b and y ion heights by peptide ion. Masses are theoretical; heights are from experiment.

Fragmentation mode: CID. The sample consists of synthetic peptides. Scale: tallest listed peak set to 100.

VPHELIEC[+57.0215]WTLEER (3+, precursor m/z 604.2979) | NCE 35
175.119 2 y1
197.128 2 b2
217.106 1 y3 2+
232.119 2 b4 2+
273.648 2 y4 2+
288.661 1 b5 2+
304.162 13 y2
324.172 5 y5 2+
334.187 3 b3
345.203 1 b6 2+
409.724 11 b7 2+
417.211 12 y6 2+
433.204 34 y3
463.230 4 b4
489.739 27 b8 2+
497.227 25 y7 2+
546.288 54 y4
561.748 11 y8 2+
576.314 25 b5
582.779 100 b9 2+
618.290 3 y9 2+
633.303 40 b10 2+
647.336 61 y5
674.832 2 y10 2+
689.398 22 b6
739.353 3 y11 2+
754.366 14 b12 2+
807.883 2 y12 2+
818.441 21 b7
833.415 36 y6
856.409 2 y13 2+
978.471 11 b8
993.446 5 y7
1164.551 5 b9
1265.598 2 b10

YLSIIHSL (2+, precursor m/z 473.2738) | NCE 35
219.134 2 y2
277.155 37 b2
356.193 4 y3
364.187 6 b3
407.727 3 b7 2+
582.361 7 y5
590.355 1 b5
669.393 100 y6
727.414 2 b6
782.477 2 y7
814.446 1 b7

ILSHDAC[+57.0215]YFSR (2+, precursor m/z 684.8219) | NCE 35
227.175 3 b2
262.151 3 y2
283.650 1 b5 2+
314.207 2 b3
319.169 1 b6 2+
366.660 2 y5 2+
399.184 1 b7 2+
402.179 2 y6 2+
409.219 5 y3
451.266 4 b4
528.222 57 y8 2+
554.250 6 b9 2+
566.293 16 b5
571.738 100 y9 2+
572.283 38 y4
597.766 3 b10 2+
628.280 30 y10 2+
637.330 7 b6
732.313 13 y5
797.361 4 b7
803.350 32 y6
918.377 56 y7
960.424 4 b8
1055.436 10 y8
1107.493 4 b9
1142.468 36 y9
1194.525 3 b10

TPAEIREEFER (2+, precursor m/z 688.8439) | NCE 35
451.230 45 y3
489.754 100 y7 2+
580.273 27 y4
589.794 18 y9 2+
638.320 27 y10 2+
668.373 18 b6
709.315 18 y5
797.415 18 b7
926.458 36 b8
1202.569 55 b10

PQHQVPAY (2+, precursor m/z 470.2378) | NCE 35
182.081 6 y1
253.118 3 y2
295.656 1 b5 2+
344.182 6 b6 2+
350.171 92 y3
363.178 4 b3
379.701 40 b7 2+
449.239 6 y4
491.236 7 b4
577.298 1 y5
590.305 100 b5
687.357 1 b6
758.394 9 b7

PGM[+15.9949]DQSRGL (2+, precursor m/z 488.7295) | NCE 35
155.081 5 b2
302.117 14 b3
345.224 10 y3
394.671 29 b7 2+
411.692 14 y7 2+
417.144 76 b4
423.182 10 b8 2+
432.257 67 y4
545.202 5 b5
560.315 100 y5
675.342 33 y6
822.377 19 y7
879.399 29 y8

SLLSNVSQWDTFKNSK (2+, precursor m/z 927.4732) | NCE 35
314.207 2 b3
348.188 10 y3
401.239 2 b4
476.283 10 y4
515.282 2 b5
614.351 15 b6
620.801 4 y10 2+
623.351 12 y5
670.336 4 y11 2+
701.383 4 b7
724.399 46 y6
727.357 13 y12 2+
753.883 3 b13 2+
770.873 40 y13 2+
810.904 1 b14 2+
827.415 48 y14 2+
829.441 6 b8
839.426 28 y7
854.420 5 b15 2+
883.957 5 y15 2+
1015.521 8 b9
1025.505 40 y8
1130.548 14 b10
1153.564 15 y9
1231.595 3 b11
1240.596 100 y10
1339.664 19 y11
1378.664 6 b12
1453.707 11 y12
1506.759 5 b13
1540.739 14 y13
1620.802 6 b14
1653.823 2 y14
1707.834 3 b15

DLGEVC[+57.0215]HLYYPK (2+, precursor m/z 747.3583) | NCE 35
229.118 4 b2
244.166 26 y2
286.140 7 b3
407.229 31 y3
410.721 1 y6 2+
415.182 13 b4
490.737 3 y7 2+
514.251 6 b5
540.271 12 y8 2+
570.292 25 y4
604.792 9 y9 2+
625.779 2 b10 2+
633.303 100 y10 2+
674.281 7 b6
683.376 16 y5
689.845 90 y11 2+
811.340 10 b7
820.435 26 y6
924.424 24 b8
980.466 71 y7
1079.534 46 y8
1087.488 51 b9
1208.577 4 y9
1250.551 83 b10
1265.598 16 y10

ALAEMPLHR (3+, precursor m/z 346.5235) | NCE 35
175.119 2 y1
185.128 11 b2
312.178 1 y2
327.181 5 y5 2+
385.208 1 b4
391.703 3 y6 2+
425.262 2 y3
427.221 100 y7 2+
483.763 4 y8 2+
522.315 2 y4

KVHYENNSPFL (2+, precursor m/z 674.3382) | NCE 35
228.171 2 b2
279.170 5 y2
365.230 10 b3
376.223 37 y3
463.255 8 y4
486.730 6 b8 2+
528.293 11 b4
535.257 23 b9 2+
560.757 1 y9 2+
577.298 3 y5
608.791 100 b10 2+
610.291 1 y10 2+
657.336 21 b5
691.341 3 y6
771.378 5 b6
820.384 8 y7
885.421 11 b7
972.453 69 b8
983.447 15 y8
1120.506 11 y9

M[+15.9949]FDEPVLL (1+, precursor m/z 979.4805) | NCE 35
295.111 2 b2
344.254 2 y3
410.138 4 b3
441.307 42 y4
539.181 28 b4
570.350 5 y5
636.233 4 b5
685.377 2 y6
735.302 47 b6
832.445 1 y7
848.386 100 b7

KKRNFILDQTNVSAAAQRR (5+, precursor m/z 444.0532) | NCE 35
253.812 4 y7 3+
286.835 4 y8 3+
301.180 4 y5 2+
324.849 4 y9 3+
336.699 18 y6 2+
337.708 2 b5 2+
358.532 9 y10 3+
380.215 71 y7 2+
381.893 11 b9 3+
394.250 5 b6 2+
401.218 21 y11 3+
415.575 38 b10 3+
429.749 39 y8 2+
453.589 21 b11 3+
477.255 7 y13 3+
486.770 100 y9 2+
508.306 11 b8 2+
515.623 7 b13 3+
530.316 2 y4
537.294 11 y10 2+
562.981 2 b15 3+
563.973 2 y15 3+
572.335 25 b9 2+
601.353 4 y5
622.859 4 b10 2+
672.390 5 y6
679.881 14 b11 2+
681.380 4 b18 3+